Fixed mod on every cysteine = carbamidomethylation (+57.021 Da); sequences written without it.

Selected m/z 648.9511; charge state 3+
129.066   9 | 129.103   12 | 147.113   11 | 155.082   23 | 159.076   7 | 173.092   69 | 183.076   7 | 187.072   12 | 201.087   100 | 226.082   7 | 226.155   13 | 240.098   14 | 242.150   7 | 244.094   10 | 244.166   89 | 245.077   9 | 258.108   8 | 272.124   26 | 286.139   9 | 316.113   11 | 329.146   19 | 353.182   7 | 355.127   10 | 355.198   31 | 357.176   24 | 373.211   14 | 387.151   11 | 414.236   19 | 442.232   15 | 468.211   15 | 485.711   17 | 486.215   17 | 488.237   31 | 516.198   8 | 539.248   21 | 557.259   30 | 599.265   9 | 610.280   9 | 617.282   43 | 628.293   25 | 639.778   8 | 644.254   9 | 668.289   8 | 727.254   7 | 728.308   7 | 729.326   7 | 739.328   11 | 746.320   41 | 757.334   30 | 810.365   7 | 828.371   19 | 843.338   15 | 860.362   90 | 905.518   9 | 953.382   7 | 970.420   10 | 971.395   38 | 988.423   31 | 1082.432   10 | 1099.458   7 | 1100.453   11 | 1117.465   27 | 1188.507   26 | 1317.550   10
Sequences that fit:
1. AEAGLDAEAEQNEEDEPK (almost certain, 99%)
Theoretical neutral mass: 1943.8232 Da; Protein: G protein-activated inward rectifier potassium channel 4 (KCNJ5, P48544); Species: Homo sapiens; Measured neutral mass: 1943.831 Da
Peak identities:
147.113  y1 +K
244.166  y2 +P
373.211  y3 +E
488.237  y4 +D
617.282  y5 +E
746.320  y6 +E
860.362  y7 +N
988.423  y8 +Q
1117.465  y9 +E
1188.507  y10 +A
1317.550  y11 +E
201.087  b2 +AE
272.124  b3 +A
329.146  b4 +G
442.232  b5 +L
557.259  b6 +D
628.293  b7 +A
757.334  b8 +E
828.371  b9 +A
129.103  y1-H2O
226.155  y2-H2O
355.198  y3-H2O
599.265  y5-H2O
728.308  y6-H2O
843.338  y7-NH3
970.420  y8-H2O
971.395  y8-NH3
485.711  y8-H2O++
1099.458  y9-H2O
1100.453  y9-NH3
183.076  b2-H2O
539.248  b6-H2O
610.280  b7-H2O
739.328  b8-H2O
810.365  b9-H2O
173.092  a2
414.236  a5
129.066  internal AG
159.076  internal DA-CO
187.072  internal DA
226.082  internal NE-H2O
240.098  internal EQ-H2O
242.150  internal AGL
244.094  internal NE
245.077  internal ED
258.108  internal EQ
286.139  internal GLD
316.113  internal DAE
357.176  internal AGLD
387.151  internal DAEA
486.215  y8-H2O++ iso1

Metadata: The sample is from Homo sapiens. Dissociation method: HCD.